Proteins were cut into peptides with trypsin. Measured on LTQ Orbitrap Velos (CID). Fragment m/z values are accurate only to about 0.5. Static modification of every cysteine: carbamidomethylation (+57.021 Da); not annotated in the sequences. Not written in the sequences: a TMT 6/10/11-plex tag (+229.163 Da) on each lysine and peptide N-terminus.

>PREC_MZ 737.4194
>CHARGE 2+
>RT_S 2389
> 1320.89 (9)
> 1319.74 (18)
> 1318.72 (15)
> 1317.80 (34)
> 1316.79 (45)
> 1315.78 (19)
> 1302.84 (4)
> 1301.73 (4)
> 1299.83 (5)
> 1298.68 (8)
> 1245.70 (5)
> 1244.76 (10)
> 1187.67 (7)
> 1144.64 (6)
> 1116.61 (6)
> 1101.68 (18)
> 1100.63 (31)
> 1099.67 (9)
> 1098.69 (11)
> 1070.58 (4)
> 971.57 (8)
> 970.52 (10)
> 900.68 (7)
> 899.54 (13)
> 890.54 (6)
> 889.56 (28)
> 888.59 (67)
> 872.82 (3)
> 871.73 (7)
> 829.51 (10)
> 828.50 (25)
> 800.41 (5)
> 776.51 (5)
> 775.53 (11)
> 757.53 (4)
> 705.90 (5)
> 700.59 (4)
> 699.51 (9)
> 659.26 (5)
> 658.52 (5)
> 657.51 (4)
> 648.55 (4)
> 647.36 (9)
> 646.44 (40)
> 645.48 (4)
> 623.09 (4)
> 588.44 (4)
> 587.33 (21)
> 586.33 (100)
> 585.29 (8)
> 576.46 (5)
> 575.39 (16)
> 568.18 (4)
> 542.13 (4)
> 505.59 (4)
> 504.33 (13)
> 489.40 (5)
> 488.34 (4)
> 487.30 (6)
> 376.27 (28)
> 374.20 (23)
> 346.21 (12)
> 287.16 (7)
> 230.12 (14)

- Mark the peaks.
  376.27 is y1+ +K | 504.33 is y2+ +Q | 575.39 is y3+ +A | 646.44 is y4+ +A | 775.53 is y5+ +E | 888.59 is y6+ +L | 1100.63 is y8+ +PD | 1187.67 is y9+ +S | 287.16 is b1+ +G | 374.20 is b2+ +S | 586.33 is b4+ +PD | 699.51 is b5+ +L | 828.50 is b6+ +E | 899.54 is b7+ +A | 970.52 is b8+ +A | 1098.69 is b9+ +Q | 487.30 is y2-NH3+ | 757.53 is y5-H2O+ | 568.18 is b4-H2O+ | 346.21 is a2+ | 1070.58 is a9+ | 576.46 is y3+ isotope | 587.33 is b4+ isotope | 647.36 is y4+ isotope | 700.59 is b5+ isotope | 776.51 is y5+ isotope | 829.51 is b6+ isotope | 889.56 is y6+ isotope | 900.68 is b7+ isotope | 971.57 is b8+ isotope | 1099.67 is b9+ isotope | 1101.68 is y8+ isotope

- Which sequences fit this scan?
  1) GSPDLEAAQK - secure, 99%

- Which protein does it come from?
  asparagine synthase (glutamine-hydrolyzing) (PCAL00307_LOCUS5799, A0A7S3ZQ59), residues 388 to 397 (other genes whose proteins hold it: 1).